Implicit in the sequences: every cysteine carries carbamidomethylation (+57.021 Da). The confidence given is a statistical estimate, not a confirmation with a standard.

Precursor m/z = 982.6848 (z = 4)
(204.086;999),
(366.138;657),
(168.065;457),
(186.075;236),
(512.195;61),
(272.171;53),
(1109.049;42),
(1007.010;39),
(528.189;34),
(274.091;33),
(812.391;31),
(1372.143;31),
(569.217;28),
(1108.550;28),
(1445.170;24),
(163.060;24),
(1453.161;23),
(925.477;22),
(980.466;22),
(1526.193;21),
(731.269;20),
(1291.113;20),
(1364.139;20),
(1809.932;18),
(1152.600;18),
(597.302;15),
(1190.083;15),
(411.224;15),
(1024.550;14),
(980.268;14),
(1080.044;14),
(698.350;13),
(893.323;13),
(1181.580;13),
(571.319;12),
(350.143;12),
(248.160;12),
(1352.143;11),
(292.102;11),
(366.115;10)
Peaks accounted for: 204.086 HexNAc, 366.138 HexHexNAc, 168.065 HexNAc-2H2O, 186.075 HexNAc-H2O, 512.195 HexHexNAcFuc, 1109.049 Y2++ isotope, 1007.010 Y1++, 528.189 Hex2HexNAc, 812.391 y6+, 1108.550 Y2++, 925.477 y7+, 1809.932 Y0+, 1152.600 y9+, 597.302 y4+, 411.224 y3+, 1024.550 y8+, 1080.044 Y1+Fuc++, 698.350 y5+, 1181.580 Y2+Fuc++, 248.160 y2+
Putative peptide: LNDTTLQVLNTWYTK with an N-glycan of about 2118 Da, composition not settled
Estimated confidence: 0.90
Observed mass: 3926.710 Da

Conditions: Digestion: trypsin. The experiment used HCD for fragmentation.